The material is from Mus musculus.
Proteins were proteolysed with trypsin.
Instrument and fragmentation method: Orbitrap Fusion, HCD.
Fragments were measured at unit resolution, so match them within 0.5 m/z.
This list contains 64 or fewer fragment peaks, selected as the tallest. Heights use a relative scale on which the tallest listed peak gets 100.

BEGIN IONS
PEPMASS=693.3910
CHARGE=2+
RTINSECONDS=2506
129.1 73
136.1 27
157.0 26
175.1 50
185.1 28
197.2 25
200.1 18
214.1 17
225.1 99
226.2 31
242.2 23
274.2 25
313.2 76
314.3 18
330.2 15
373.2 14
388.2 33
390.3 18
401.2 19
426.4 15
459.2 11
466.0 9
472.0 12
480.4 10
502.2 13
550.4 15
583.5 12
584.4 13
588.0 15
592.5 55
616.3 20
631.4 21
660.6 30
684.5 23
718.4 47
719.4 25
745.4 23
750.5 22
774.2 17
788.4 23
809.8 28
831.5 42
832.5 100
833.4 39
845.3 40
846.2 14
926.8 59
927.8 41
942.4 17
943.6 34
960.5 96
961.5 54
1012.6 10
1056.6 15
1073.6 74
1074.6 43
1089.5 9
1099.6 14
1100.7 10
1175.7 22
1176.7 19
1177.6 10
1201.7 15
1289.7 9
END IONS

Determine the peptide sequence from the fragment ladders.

The precursor at m/z 693.3910, charge 2+, has a neutral mass of 1384.767 Da.

With water plus a proton (19.018) as the starting point, the y ladder from the C-terminus reads:
y1 175.1: +156.1 = R
y3 401.2: +226.1 = a gap that could be E + P, or L/I + L/I
y4 502.2: +101.0 = T
y5 616.3: +114.1 = N
y6 745.4: +129.1 = E
y7 832.5: +87.1 = S
y8 960.5: +128.0 = K/Q
y9 1073.6: +113.1 = L/I
y10 1201.7: +128.1 = K/Q
How far from the last y ion to MH+? 184.1 = a gap that could be A + L/I, or P + S

The b ladder begins at 1.007 (a proton) and is read from the N-terminus:
b2 185.1: +184.1 = a gap that could be A + L/I, or P + S
b3 313.2: +128.1 = K/Q
b4 426.4: +113.2 = L/I

So far the sequence reads <gap 184.1>(K/Q)L(K/Q)SENT<gap 226.1>R, with masses in place of the unread parts. L = Leu or Ile.

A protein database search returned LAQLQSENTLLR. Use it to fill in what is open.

Gap 184.1 -> LA (184.121)
Gap 226.1 -> LL (226.168)
Whole peptide: calculated 1384.767 Da, measured 1384.767.

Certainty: 99%
Peak annotations: y7 at 832.5 | y8 at 960.5 | b3 at 313.2 | y9 at 1073.6 | y8 iso1 at 961.5 | y1 at 175.1 | y9 iso1 at 1074.6 | y7 iso1 at 833.4 | b2 at 185.1 | a2 or y1-H2O at 157.0 | prec-H2O²⁺ at 684.5 | y6 at 745.4 | y5 at 616.3 | y3 at 401.2 | y10 at 1201.7 | y9-NH3 at 1056.6 | b4 at 426.4 | y6²⁺ at 373.2 | y4 at 502.2